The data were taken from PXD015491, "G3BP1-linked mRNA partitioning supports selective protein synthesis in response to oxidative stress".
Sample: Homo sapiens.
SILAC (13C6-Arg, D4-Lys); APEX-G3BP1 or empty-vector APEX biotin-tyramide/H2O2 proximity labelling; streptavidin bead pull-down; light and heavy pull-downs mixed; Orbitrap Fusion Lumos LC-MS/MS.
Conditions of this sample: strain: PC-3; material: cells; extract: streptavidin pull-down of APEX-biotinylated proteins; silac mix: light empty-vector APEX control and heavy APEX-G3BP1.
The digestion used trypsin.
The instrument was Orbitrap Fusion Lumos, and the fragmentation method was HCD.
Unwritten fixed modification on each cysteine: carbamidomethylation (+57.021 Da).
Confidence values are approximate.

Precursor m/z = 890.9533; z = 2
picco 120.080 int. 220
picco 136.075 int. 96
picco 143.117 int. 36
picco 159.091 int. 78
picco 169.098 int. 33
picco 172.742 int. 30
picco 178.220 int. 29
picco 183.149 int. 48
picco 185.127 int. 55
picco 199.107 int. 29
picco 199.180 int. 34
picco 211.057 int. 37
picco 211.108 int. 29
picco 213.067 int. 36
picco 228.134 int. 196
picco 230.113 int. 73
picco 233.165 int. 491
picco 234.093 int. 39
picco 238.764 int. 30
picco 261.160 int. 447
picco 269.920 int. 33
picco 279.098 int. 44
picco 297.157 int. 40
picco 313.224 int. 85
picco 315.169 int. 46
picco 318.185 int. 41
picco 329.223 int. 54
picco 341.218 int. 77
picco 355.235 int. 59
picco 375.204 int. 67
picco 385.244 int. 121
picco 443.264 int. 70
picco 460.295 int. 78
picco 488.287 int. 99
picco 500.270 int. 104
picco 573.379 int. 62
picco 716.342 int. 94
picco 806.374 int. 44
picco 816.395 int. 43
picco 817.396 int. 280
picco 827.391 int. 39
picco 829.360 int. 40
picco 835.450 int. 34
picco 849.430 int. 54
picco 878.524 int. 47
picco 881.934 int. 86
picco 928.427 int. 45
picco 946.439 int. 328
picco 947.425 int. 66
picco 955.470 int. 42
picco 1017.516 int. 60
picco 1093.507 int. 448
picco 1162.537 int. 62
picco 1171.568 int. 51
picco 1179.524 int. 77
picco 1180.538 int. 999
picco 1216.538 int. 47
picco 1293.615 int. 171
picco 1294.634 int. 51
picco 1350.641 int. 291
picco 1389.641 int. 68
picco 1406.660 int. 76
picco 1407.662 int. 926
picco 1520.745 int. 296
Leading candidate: LFIGGLSFETTDDSLR(+10.01)
Confidence: firm, 99%
Mods: a heavy SILAC label on R16
Elemental formula: C73[13C]6H123N15[15N]4O27
Theoretical neutral mass: 1779.8918 Da
Backbone bonds with an ion: 12 of 15
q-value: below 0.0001
Protein: Heterogeneous nuclear ribonucleoprotein A3 (HNRNPA3, P51991)
Taxon: Homo sapiens
Stretches of unproven order: L1-F2, T11-D12, S14-L15
Matched peaks: y10+ 1180.538 | y13+ 1407.662 | a2+ 233.165 | y9+ 1093.507 | b2+ 261.160 | y8+ 946.439 | y14+ 1520.745 | y12+ 1350.641 | y7+ 817.396 | immonium F 120.080 | internal IGG 228.134 | y11+ 1293.615 | y3+ 385.244 | y4+ 500.270 | b5+ 488.287 | y6+ 716.342 | a5+ 460.295 | internal IGGL 341.218 | y13-H2O+ 1389.641 | internal FIGG 375.204 | y10-H2O+ 1162.537 | y1+ 185.127 | internal GGLS 315.169 | y8-H2O+ 928.427